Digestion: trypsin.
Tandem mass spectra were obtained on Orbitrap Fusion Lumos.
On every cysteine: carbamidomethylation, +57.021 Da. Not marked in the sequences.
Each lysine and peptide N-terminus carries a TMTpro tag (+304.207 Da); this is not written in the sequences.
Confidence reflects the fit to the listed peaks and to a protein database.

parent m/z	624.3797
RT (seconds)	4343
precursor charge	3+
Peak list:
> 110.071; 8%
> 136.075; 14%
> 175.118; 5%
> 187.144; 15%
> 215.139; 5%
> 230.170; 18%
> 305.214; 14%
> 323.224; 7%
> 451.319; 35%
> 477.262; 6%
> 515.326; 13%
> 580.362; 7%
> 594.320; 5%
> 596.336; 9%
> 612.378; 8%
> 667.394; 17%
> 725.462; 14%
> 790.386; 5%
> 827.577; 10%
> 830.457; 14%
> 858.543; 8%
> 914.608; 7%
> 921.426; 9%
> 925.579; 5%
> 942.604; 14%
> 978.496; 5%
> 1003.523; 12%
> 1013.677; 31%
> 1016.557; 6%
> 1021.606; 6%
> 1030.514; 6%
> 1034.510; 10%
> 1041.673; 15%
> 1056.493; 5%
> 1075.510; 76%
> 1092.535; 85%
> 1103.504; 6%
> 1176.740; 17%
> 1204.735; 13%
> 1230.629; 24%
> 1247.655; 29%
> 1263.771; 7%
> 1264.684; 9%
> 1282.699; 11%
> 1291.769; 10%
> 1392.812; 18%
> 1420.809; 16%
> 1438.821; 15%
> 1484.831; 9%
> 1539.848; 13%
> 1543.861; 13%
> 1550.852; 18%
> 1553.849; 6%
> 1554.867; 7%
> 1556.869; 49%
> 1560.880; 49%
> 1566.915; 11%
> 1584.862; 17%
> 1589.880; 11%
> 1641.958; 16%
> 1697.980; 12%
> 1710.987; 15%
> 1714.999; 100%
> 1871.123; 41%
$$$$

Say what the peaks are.
451.319 y1; 580.362 y2; 667.394 y3; 830.457 y4; 1016.557 y6; 942.604 b6; 1041.673 b7; 1204.735 b8; 1291.769 b9; 1420.809 b10; 515.326 b2-NH3; 612.378 b3-NH3; 725.462 b4-NH3; 925.579 b6-NH3; 914.608 a6; 1013.677 a7; 1176.740 a8; 1263.771 a9; 1392.812 a10; 1871.123 p; 136.075 imm. Y; 305.214 tag ion

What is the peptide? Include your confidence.
ARPLISVYSEK
Confidence: 0.99
Not ruled out: nothing close